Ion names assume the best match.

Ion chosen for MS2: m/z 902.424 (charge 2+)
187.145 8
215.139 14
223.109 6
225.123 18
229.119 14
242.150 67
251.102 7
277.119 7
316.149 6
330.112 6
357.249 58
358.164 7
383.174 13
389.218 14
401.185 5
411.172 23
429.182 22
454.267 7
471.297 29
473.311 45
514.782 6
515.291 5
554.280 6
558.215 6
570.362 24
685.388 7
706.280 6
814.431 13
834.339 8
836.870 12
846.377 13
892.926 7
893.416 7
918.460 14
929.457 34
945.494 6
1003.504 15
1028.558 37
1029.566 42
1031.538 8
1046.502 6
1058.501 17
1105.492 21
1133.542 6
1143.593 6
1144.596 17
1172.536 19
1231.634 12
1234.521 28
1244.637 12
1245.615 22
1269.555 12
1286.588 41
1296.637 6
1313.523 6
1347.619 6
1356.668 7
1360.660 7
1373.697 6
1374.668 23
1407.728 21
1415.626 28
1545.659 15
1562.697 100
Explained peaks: 357.249: y3+, 471.297: y4+, 570.362: y5+, 685.388: y6+, 814.431: y7+, 929.457: y8+, 1058.501: y9+, 1172.536: y10+, 1286.588: y11+, 1415.626: y12+, 1562.697: y13+, 242.150: b2+, 389.218: b3+, 454.267: y4-NH3+, 1269.555: y11-NH3+, 1545.659: y13-NH3+, 836.870: y14-H2O++, 225.123: b2-NH3+, 893.416: precursor-H2O++, 277.119: FE internal
Possible sequences:
* IQFENNEDQ[Deamidated]DVNPLK: 0.99
PTMs: deamidation on Q9
Molecular formula: C77H118N20O30
Calculated monoisotopic mass: 1802.8323 Da
Matched intensity: 48%
Observed mass: 1802.833 Da

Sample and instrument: The sample under study is from Homo sapiens. Experimental condition: run type: fraction series; material: cell lysate tryptic digest; method: 2D SCX-RP UHPLC-MS/MS, long gradients; fraction: SCX 10 mM salt step. The peptides result from digestion with trypsin. Fragmentation by HCD.